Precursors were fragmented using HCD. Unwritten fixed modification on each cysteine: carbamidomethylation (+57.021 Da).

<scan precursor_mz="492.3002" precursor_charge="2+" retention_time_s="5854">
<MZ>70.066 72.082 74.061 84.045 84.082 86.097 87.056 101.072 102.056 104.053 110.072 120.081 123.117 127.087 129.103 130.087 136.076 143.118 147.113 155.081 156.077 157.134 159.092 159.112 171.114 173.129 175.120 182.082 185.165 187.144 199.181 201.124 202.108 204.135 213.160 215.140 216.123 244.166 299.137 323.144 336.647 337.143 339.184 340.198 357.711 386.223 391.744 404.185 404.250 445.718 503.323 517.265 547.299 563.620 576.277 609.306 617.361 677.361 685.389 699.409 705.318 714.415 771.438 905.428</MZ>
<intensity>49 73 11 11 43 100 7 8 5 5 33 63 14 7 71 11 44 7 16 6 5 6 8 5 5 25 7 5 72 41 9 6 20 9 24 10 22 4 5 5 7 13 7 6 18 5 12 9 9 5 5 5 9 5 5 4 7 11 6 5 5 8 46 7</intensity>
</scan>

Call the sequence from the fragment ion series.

The precursor appears at m/z 492.3002 with charge 2+; its neutral mass is 982.586 Da.

Start at 19.018 (water plus a proton) and follow the y series from the C-terminus:
y1 147.113: +128.095 = K
y2 204.135: +57.022 = G
y4 404.250: +200.115 = maybe L/I + S, or T + V; order not shown
y5 503.323: +99.073 = V
y6 617.361: +114.038 = N
y7 714.415: +97.054 = P
y8 771.438: +57.023 = G
How far from the last y ion to MH+? 212.16 = maybe L/I + V; order not shown

Sequence with mass gaps: [gap 212.16]GPNV[gap 200.115]GK.

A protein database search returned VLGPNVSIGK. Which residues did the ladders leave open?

212.16 Da is VL, whose residues add up to 212.152.
200.115 Da is SI, whose residues add up to 200.116.
Total: 982.581 Da calculated, 982.586 Da from the precursor.

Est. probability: 99%
Ions assigned: 86.097: Imm-L/I; 72.082: Imm-V; 185.165: a(2); 129.103: y(1)-H2O; 70.066: Imm-P; 771.438: y(8); 84.082: Imm-K-NH3; 173.129: SI-CO internal; 213.160: b(2); 357.711: y(7)++; 147.113: y(1); 130.087: y(1)-NH3; 404.250: y(4); 204.135: y(2); 714.415: y(7); 617.361: y(6); 143.118: LG-CO internal; 87.056: Imm-N; 127.087: GP-CO internal; 201.124: SI internal; 155.081: GP internal; 386.223: y(8)++; 171.114: LG internal; 503.323: y(5)